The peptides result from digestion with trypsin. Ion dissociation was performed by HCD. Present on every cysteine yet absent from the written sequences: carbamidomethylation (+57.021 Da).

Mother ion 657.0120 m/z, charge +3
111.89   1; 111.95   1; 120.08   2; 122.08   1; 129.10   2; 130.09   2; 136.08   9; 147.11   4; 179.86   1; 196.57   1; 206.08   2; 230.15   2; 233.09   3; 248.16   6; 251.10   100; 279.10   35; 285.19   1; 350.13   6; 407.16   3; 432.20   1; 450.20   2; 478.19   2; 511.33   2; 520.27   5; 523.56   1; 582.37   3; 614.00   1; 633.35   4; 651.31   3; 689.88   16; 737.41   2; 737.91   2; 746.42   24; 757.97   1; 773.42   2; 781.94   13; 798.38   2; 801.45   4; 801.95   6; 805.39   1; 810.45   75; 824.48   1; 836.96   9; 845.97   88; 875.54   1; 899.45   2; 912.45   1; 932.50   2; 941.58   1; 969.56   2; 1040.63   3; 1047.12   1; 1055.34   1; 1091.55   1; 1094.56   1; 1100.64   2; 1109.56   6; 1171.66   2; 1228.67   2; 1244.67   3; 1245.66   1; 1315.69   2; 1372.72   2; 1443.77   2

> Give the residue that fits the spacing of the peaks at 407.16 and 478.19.
They sit 71.03 apart, and that matches alanine (A) (residue mass 71.04).

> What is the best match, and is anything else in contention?
DYAGALIRPLTFMGSQTK
P(correct): 99%

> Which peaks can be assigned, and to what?
120.08 [imm. F] | 129.10 [y1-H2O] | 130.09 [y1-NH3] | 136.08 [imm. Y] | 147.11 [y1] | 230.15 [y2-H2O] | 248.16 [y2] | 251.10 [a2] | 279.10 [b2] | 350.13 [b3] | 407.16 [b4] | 450.20 [a5] | 478.19 [b5] | 520.27 [y5] | 651.31 [y6] | 689.88 [y12++] | 737.41 [y13-H2O++] | 737.91 [y13-NH3++] | 746.42 [y13++] | 773.42 [y14-NH3++] | 781.94 [y14++] | 798.38 [y7] | 801.45 [y15-H2O++] | 801.95 [y15-H2O++ iso1] | 810.45 [y15++] | 836.96 [y16-H2O++] | 845.97 [y16++] | 1091.55 [y10-H2O] | 1109.56 [y10]

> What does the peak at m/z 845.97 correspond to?
The peak at m/z 845.97 is the ion y16++, which here means the last 16 residues (AGALIRPLTFMGSQTK), charge 2+.

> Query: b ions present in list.
b2, b3, b4 and b5.

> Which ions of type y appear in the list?
y1, y2, y5, y6, y7, y10, y12, y13, y14, y15 and y16.

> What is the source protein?
Lipid transferase CIDEA (CIDEA, O60543), residues 6 to 23.